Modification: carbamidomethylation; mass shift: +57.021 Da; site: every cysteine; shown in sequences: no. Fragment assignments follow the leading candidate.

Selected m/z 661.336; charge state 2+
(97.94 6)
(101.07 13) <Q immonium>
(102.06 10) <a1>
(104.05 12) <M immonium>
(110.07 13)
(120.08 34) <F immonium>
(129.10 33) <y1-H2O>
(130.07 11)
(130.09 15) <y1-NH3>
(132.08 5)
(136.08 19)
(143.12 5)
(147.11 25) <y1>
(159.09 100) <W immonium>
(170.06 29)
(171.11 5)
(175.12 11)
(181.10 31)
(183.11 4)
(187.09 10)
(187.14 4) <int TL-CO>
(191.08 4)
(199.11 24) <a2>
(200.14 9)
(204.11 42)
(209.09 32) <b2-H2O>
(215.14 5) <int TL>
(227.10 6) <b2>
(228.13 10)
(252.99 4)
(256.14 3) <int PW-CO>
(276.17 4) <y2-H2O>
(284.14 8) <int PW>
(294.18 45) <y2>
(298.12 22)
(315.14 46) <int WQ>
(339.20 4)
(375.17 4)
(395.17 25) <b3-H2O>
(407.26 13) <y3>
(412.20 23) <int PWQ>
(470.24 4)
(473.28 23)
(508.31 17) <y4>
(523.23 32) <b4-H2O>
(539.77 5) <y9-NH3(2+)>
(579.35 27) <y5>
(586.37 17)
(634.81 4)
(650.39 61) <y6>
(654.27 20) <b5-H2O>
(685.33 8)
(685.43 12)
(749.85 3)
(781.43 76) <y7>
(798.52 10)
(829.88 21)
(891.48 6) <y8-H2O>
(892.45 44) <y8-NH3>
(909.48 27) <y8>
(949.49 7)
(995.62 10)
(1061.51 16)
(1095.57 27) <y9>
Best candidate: EPWQMAATLFK
P(correct): 99%
PTMs: none | Calculated monoisotopic mass: 1320.6536 Da | Bond coverage: 9 of 10 | Protein's organism: Nematostella vectensis | Stretches of unproven order: E1-P2

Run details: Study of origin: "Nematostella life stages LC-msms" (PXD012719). The sample analysed here came from Nematostella vectensis. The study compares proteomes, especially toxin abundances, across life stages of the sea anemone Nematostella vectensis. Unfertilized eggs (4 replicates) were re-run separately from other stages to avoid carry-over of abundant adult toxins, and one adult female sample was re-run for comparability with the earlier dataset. enzyme=trypsin. Instrument: Q Exactive. The software merged each recognised isotope cluster into one peak at charge 1.